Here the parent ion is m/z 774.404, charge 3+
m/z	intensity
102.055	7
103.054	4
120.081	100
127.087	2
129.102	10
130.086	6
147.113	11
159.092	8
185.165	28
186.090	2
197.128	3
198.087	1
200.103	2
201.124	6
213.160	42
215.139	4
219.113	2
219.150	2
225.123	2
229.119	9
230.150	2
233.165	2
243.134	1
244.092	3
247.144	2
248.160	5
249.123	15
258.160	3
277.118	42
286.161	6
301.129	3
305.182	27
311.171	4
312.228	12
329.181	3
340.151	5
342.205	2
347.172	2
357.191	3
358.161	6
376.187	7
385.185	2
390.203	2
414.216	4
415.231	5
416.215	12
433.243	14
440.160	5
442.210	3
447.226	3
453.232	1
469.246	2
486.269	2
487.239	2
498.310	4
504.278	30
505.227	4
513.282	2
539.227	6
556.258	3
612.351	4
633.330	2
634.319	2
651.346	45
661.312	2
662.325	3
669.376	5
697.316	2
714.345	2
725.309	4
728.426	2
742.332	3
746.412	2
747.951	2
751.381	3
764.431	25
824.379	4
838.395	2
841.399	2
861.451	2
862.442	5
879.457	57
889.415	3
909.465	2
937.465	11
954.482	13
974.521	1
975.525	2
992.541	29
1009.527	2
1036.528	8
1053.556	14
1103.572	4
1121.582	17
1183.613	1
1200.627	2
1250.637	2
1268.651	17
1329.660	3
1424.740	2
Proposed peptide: LVVWNGPMGVFEIDLFAQGTK (prob. 0.99)
Chemical formula: C109H165N25O29S | Monoisotopic mass: 2320.1926 Da | Share of listed intensity explained: 86% | Bonds covered: 18 of 20 | Precursor neutral mass: 2320.190 Da
Ion assignments:
imm F 120.081
y8 879.457
y6 651.346
b2 213.160
FE internal 277.118
y5 504.278
y9 992.541
a2 185.165
y3 305.182
y7 764.431
y10 1121.582
y11 1268.651
FE-CO internal 249.123
b10 1053.556
y4 433.243
b9 954.482
y4-NH3 416.215
b3 312.228
y1 147.113
b9-NH3 937.465
y1-H2O 129.102
ID internal 229.119
imm W 159.092
b10-NH3 1036.528
imm E 102.055
VFE internal 376.187
EID internal 358.161
ID-CO internal 201.124
y1-NH3 130.086
y4-H2O 415.231
EID-H2O internal 340.151
b6 669.376
y2 248.160
y10-H2O 1103.572
EI-CO internal 215.139
FEID internal 505.227
b5 612.351
b4 498.310
DLFA internal 447.226
WN internal 301.129
b12 1329.660
EI-H2O internal 225.123
FAQ internal 347.172
FEI internal 390.203
AQ internal 200.103
IDL internal 342.205
y13 1424.740
FA internal 219.113
y8-H2O 861.451
b11 1200.627
VF-CO internal 219.150
y11-H2O 1250.637
y6-H2O 633.330
y6-NH3 634.319
y2-H2O 230.150
y7-H2O 746.412
VF internal 247.144
y5-H2O 486.269
EI internal 243.134

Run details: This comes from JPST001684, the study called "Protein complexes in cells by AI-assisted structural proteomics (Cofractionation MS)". This one is from Bacillus subtilis subsp. subtilis str. 168. Conditions of this sample: strain: 168. Protease: trypsin. The mass spectrometer used for acquisition was Q Exactive.